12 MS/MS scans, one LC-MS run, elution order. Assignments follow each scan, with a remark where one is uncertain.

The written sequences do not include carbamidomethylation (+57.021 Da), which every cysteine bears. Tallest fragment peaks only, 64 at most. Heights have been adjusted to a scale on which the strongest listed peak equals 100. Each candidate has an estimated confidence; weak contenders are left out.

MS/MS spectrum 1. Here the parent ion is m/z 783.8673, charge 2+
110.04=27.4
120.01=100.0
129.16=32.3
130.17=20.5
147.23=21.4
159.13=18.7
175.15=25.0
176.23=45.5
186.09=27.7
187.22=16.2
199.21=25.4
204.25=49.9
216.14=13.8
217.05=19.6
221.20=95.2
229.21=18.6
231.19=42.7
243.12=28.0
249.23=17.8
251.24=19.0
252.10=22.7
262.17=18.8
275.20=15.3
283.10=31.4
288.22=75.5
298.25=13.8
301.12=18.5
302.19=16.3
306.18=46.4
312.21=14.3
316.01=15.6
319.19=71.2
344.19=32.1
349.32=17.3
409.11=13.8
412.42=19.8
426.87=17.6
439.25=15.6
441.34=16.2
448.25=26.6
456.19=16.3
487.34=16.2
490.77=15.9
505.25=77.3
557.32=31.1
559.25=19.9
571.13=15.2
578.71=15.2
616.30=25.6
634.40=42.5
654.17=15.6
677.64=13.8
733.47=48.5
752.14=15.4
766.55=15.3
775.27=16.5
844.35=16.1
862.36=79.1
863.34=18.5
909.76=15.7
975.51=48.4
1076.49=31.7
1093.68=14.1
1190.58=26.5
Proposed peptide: unknown

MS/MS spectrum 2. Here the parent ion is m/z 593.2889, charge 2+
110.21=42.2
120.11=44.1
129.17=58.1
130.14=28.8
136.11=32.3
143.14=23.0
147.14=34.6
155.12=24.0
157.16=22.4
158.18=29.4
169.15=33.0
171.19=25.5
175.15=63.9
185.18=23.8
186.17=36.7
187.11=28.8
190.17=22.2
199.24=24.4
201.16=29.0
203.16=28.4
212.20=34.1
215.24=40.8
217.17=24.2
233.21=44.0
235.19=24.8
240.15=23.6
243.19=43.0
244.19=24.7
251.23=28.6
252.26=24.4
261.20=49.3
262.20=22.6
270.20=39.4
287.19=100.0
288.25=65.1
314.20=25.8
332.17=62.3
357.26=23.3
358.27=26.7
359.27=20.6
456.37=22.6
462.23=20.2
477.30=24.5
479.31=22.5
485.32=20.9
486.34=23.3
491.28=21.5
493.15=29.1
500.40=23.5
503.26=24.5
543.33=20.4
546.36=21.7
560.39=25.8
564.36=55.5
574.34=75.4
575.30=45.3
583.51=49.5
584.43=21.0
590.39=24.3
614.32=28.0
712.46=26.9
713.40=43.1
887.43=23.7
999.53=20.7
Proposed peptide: no confident match

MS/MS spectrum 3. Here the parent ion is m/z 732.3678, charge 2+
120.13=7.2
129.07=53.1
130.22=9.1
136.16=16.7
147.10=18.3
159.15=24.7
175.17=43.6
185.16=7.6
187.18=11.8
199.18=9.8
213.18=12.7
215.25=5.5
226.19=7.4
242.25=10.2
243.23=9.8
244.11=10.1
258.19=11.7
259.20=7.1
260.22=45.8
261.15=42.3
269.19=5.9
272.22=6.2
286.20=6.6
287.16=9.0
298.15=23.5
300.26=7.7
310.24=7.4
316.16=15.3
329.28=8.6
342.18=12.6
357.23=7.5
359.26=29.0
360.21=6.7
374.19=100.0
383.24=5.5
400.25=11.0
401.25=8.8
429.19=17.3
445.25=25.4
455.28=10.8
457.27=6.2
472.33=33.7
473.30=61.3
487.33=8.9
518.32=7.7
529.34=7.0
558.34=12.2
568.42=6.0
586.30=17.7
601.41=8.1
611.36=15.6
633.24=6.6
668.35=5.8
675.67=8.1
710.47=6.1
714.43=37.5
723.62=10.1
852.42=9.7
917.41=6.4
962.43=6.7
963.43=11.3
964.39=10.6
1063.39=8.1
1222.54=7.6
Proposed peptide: QNNDNNFFPLLK - 60% or another sequence or form - 40%
Identified fragments: F immonium 120.13; y1-H2O 129.07; y1 147.10; a2 215.25; b2-NH3 226.19; y2-H2O 242.25; y2 260.22; a3 329.28; b3 357.23; b4-NH3 455.28; b4 472.33; a5 558.34; b5-H2O 568.42; b5 586.30; y10²⁺ 611.36; y11²⁺ 668.35; prec-H2O²⁺ 723.62

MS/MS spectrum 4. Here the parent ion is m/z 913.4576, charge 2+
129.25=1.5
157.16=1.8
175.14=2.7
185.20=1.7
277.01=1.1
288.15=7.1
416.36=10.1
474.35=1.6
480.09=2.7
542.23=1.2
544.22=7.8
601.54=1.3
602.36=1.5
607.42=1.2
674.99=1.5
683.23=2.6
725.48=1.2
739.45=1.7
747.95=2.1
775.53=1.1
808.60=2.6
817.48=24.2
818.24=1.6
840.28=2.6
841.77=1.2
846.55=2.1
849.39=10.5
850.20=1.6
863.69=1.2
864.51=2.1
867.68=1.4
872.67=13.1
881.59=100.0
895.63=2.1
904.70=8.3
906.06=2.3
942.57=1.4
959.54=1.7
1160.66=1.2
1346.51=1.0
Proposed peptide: no peptide assigned

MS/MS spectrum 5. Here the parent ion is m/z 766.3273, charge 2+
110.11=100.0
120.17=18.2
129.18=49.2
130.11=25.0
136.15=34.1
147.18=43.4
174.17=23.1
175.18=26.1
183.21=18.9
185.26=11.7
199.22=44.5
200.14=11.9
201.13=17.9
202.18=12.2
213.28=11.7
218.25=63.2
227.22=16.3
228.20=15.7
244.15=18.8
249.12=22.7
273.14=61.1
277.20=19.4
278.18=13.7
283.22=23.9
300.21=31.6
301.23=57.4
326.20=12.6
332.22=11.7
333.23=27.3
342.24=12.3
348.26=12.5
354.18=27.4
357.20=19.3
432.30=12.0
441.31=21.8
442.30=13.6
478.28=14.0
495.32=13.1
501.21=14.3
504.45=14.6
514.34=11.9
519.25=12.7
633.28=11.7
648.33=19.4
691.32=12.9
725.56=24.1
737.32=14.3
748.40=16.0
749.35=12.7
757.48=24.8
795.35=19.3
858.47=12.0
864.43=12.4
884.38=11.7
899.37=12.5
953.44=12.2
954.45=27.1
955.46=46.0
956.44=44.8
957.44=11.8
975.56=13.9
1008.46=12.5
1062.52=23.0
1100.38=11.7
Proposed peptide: not identified

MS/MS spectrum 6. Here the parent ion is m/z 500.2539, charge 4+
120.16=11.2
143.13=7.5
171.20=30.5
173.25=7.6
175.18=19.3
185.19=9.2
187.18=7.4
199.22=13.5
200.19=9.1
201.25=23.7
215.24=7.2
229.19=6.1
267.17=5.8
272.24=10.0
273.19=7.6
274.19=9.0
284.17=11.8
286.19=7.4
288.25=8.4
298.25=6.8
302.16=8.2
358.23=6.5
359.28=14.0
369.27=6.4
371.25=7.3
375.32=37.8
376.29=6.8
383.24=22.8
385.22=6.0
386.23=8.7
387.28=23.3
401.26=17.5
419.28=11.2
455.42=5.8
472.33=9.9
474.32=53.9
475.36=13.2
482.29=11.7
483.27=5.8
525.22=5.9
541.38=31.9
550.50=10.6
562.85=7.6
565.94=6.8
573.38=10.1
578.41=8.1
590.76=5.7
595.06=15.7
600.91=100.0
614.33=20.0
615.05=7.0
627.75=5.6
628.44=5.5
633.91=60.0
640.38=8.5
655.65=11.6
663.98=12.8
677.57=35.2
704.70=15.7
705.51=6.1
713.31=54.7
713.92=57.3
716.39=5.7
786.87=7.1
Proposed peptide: not identified

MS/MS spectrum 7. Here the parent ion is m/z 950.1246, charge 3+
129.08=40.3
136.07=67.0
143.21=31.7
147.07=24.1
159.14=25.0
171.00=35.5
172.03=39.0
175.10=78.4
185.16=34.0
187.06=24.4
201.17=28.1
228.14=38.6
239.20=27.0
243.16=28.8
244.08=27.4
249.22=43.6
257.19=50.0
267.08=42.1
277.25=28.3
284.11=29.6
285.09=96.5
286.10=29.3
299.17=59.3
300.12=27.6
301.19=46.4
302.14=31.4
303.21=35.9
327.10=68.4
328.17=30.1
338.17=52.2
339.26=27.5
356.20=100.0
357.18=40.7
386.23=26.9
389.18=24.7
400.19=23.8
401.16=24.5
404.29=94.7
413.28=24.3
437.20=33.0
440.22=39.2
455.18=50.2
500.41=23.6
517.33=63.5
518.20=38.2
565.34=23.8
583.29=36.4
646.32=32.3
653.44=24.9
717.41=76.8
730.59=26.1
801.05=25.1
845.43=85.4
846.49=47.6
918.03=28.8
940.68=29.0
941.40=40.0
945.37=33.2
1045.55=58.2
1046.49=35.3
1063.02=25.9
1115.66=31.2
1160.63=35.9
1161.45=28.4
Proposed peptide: no confident match

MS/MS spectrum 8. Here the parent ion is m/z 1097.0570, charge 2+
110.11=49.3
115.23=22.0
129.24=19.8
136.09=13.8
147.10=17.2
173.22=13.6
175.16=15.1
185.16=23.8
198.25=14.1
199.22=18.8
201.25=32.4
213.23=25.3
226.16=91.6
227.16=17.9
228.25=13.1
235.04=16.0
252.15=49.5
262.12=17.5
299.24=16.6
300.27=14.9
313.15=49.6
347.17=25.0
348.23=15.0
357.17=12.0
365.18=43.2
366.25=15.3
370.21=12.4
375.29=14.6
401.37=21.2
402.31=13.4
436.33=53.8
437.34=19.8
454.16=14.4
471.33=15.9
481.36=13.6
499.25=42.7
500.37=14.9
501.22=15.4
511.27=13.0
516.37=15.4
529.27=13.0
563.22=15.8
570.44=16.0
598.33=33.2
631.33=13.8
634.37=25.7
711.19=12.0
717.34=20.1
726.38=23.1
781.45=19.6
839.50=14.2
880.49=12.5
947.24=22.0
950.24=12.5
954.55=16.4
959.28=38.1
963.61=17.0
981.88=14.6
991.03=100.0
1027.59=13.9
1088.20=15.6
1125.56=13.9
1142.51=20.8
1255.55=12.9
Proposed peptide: VLPQSGEVQLDFVM(+15.99)ASTLDK - 99%
Identified fragments: y1-H2O 129.24; y1 147.10; a2 185.16; b2 213.23; y2 262.12; y3-H2O 357.17; y3 375.29; y5 563.22; y6 634.37; b7 711.19; y7 781.45; y8 880.49; y18²⁺ 991.03; y9 1027.59; prec-H2O²⁺ 1088.20; y10-NH3 1125.56; y10 1142.51; y11 1255.55

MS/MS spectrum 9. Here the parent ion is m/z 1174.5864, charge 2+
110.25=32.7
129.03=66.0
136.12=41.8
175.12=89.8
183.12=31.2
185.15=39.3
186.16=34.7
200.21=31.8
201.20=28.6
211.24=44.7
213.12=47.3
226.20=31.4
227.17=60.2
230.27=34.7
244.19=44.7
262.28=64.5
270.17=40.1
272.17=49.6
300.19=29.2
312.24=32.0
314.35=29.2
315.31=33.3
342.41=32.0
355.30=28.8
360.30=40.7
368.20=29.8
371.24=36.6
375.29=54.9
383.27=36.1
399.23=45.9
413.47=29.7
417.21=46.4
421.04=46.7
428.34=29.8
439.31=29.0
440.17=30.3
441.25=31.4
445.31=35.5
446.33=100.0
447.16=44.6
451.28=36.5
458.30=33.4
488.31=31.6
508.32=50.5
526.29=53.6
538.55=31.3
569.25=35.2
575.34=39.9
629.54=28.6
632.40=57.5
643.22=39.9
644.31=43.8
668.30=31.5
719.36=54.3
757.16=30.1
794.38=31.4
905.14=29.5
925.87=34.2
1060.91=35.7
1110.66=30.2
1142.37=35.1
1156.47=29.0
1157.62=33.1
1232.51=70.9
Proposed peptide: LLGPDTGFDSIGDNNISWALSR - 90%
Identified fragments: y1 175.12; b2 227.17; y2 262.28; y3 375.29; y4-H2O 428.34; y4 446.33; y5 632.40; y6 719.36; y11 1232.51

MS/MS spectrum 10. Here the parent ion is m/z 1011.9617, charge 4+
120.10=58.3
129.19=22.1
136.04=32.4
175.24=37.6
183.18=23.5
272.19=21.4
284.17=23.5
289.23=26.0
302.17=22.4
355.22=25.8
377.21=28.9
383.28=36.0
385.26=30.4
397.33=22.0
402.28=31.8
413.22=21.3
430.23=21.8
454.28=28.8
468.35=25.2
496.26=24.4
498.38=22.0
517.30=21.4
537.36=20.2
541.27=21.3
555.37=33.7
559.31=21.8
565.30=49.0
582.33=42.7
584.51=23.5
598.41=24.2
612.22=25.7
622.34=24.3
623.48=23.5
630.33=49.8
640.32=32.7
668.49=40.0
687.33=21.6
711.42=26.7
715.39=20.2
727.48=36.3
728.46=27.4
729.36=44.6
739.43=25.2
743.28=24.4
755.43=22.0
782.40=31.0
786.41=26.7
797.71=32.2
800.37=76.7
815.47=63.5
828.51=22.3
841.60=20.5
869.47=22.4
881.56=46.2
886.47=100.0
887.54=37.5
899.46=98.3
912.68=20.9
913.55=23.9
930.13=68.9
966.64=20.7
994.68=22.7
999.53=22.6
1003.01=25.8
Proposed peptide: EATFQTTEPTRDEFPLGEAGDVM(+15.99)FNDMIASYYINR - 50% or EATFQTTEPTRDEFPLGEAGDVMFNDM(+15.99)IASYYINR - 40%
Identified fragments, assuming the first: F immonium 120.10; Y immonium 136.04; y1 175.24; b2-H2O 183.18; y2-NH3 272.19; b3-H2O 284.17; y2 289.23; b3 302.17; y3 402.28; b5-H2O 559.31; y4 565.30; y5-NH3 711.42; y6 815.47; y7-NH3 869.47; y7 886.47; y7 isotope 887.54; y8 999.53

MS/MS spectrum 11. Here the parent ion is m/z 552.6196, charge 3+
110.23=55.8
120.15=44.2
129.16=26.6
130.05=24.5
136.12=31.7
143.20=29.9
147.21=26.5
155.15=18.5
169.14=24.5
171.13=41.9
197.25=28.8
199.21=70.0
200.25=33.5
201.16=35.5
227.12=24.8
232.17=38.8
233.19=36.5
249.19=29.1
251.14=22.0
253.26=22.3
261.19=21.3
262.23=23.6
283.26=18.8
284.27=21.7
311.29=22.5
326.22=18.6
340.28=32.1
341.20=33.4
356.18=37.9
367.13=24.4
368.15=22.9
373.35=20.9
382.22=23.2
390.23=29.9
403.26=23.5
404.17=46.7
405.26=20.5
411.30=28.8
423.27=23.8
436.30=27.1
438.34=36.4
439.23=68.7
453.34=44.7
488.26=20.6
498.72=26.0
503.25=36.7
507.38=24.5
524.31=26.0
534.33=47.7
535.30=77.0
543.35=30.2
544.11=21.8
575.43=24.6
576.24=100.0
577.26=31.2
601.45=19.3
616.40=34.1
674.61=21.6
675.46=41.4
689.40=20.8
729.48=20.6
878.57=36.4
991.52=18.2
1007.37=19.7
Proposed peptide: not identified

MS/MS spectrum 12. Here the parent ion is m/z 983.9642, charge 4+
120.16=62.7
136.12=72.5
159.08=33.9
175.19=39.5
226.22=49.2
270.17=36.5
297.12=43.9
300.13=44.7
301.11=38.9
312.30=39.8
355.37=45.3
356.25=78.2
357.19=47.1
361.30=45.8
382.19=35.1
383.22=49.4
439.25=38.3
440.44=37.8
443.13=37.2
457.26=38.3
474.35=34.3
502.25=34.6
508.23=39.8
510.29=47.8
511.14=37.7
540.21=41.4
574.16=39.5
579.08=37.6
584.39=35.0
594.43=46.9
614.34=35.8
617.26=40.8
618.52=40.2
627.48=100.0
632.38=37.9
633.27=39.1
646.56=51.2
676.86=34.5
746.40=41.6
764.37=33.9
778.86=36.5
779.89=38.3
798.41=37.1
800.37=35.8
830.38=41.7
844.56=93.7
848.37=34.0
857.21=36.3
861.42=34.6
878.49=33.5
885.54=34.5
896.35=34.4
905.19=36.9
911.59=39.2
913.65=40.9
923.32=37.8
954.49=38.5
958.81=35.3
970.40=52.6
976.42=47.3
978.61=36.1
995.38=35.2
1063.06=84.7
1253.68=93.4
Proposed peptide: SVNSMGLGMM(+15.99)GGGSLDDALGELETGSADAVVVLENDLHR - 45% or SVNSMGLGM(+15.99)MGGGSLDDALGELETGSADAVVVLENDLHR - 25% or SVNSM(+15.99)GLGMMGGGSLDDALGELETGSADAVVVLENDLHR - 15%
Identified fragments, assuming the first: a2 159.08; y1 175.19; y2 312.30; y4 540.21; b8 746.40; y7 896.35; y8 995.38

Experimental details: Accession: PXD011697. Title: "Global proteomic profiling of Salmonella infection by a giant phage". The sample under study is from Salmonella phage SPN3US. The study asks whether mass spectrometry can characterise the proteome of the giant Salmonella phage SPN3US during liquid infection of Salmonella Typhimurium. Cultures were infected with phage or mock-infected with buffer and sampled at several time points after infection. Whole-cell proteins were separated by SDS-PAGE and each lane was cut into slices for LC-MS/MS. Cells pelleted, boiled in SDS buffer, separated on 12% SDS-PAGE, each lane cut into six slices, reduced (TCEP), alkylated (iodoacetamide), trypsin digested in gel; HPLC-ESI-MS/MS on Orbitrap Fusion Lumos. Experimental condition: material: cells; medium: M9CA medium with glucose. Protease for the digest: trypsin. These spectra were measured on Orbitrap Fusion Lumos. The fragment scans are low resolution (about ±0.5 m/z).